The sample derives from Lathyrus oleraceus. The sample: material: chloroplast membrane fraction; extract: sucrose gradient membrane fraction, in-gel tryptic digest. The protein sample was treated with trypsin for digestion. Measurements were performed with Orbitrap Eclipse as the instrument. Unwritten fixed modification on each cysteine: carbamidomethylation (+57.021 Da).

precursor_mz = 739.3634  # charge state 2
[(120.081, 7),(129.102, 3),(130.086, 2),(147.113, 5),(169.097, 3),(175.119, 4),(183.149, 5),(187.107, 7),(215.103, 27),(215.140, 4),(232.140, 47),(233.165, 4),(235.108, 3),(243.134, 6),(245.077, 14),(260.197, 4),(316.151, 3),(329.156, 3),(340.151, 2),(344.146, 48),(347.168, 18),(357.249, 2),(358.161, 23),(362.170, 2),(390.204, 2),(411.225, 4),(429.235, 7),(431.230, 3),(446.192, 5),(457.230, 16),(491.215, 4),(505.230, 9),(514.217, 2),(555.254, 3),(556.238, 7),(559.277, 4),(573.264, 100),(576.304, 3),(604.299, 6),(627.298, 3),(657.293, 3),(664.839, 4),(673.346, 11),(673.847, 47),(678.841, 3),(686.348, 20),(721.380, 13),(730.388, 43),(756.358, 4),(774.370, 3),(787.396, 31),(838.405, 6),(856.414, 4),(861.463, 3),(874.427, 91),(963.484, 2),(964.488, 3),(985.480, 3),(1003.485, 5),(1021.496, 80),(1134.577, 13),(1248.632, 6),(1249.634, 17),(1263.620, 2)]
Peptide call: VDELFSTIPEDGR
How sure: 0.99
PTMs: none
Elemental formula: C64H100N16O24
Calculated monoisotopic mass: 1476.7096 Da
Precursor mass error: +1.8 ppm
Bond coverage: 10 of 12
Protein's organism: Pisum sativum
Precursor neutral mass: 1476.712 Da
Matched peaks:
y_5: 573.264
y_8: 874.427
y_9: 1021.496
b_3: 344.146
y_2: 232.140
y_7: 787.396
b_2: 215.103
internal DEL: 358.161
y_6: 686.348
y_3: 347.168
b_4: 457.230
internal DE: 245.077
y_10: 1134.577
internal DELF: 505.230
y_5-NH3: 556.238
imm F: 120.081
a_2: 187.107
a_4: 429.235
internal EL: 243.134
b_5: 604.299
y_9-H2O: 1003.485
y_8-H2O: 856.414
internal TI: 215.140
y_1: 175.119
y_10-NH3(2+): 559.277
a_5: 576.304
b_7-H2O: 774.370
internal FS: 235.108
a_3: 316.151
y_5-H2O: 555.254
y_3-H2O: 329.156
internal DEL-H2O: 340.151
internal ELF: 390.204
y_11: 1263.620